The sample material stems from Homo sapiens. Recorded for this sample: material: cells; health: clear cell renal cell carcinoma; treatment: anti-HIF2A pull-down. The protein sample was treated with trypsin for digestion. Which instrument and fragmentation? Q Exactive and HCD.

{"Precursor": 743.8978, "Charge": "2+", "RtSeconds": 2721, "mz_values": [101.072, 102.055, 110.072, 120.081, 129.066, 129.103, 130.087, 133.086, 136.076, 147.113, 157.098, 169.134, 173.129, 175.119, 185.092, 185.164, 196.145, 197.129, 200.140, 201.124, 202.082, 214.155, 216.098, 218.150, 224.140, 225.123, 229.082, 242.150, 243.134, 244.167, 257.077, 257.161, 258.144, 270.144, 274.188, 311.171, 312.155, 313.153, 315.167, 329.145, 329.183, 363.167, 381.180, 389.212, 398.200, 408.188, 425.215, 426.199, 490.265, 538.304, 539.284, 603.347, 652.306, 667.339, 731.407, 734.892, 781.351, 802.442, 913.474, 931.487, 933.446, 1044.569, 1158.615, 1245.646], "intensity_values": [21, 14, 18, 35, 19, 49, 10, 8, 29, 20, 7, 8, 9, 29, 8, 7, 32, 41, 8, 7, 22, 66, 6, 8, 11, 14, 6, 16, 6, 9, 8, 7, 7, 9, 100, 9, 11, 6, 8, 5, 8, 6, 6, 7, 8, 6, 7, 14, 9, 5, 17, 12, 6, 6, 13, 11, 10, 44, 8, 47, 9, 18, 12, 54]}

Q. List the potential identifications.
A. QISNLEAQITDVR - 0.99

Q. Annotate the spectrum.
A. 274.188 [y2], 214.155 [a2], 1245.646 [y11], 931.487 [y8], 802.442 [y7], 175.119 [y1], 202.082 [internal SN], 101.072 [a1], 1044.569 [y9], 539.284 [b5-17], 242.150 [b2], 102.055 [immonium E], 426.199 [b4-17], 225.123 [b2-17], 731.407 [y6], 603.347 [y5], 1158.615 [y10], 224.140 [b2-18], 312.155 [b3-17], 734.892 [parent-18^2], 311.171 [b3-18], 490.265 [y4], 173.129 [internal IS-28], 315.167 [internal ISN], 329.183 [b3], 913.474 [y8-18], 201.124 [internal IS], 425.215 [b4-18], 257.161 [y2-17], 389.212 [y3], 243.134 [internal LE], 667.339 [b6-18], 329.145 [internal EAQ], 538.304 [b5-18]

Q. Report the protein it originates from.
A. Keratin, type I cytoskeletal 9 (KRT9, P35527), residues 415 to 427.